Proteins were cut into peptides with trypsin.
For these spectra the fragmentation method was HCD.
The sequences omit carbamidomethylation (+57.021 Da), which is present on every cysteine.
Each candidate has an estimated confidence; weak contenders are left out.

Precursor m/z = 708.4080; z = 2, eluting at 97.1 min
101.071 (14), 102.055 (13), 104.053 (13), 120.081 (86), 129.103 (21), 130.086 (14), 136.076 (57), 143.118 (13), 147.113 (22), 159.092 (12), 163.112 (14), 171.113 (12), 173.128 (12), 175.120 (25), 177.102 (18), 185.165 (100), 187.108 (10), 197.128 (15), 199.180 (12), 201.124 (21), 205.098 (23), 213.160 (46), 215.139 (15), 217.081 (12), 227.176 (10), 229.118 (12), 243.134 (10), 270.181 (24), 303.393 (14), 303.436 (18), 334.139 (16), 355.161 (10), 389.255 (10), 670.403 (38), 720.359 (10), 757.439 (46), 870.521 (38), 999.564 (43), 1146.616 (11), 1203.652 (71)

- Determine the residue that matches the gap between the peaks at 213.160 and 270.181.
  The peaks are 57.021 apart, matching glycine (G) with residue mass 57.021.

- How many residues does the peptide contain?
  A total of 12 residues.

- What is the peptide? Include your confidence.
  IVGFELSPVLWR
Confidence in the match: 0.99

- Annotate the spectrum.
  - y1, 175.120
- y5, 670.403
- y6, 757.439
- y7, 870.521
- y8, 999.564
- y10, 1203.652
- b2, 213.160
- b3, 270.181
- a2, 185.165
- internal LS-CO, 173.128
- internal GF-CO, 177.102
- internal PV, 197.128
- internal LS, 201.124
- internal GF, 205.098
- internal EL-CO, 215.139
- internal EL, 243.134
- internal GFE, 334.139
- immonium E, 102.055
- immonium F, 120.081
- immonium W, 159.092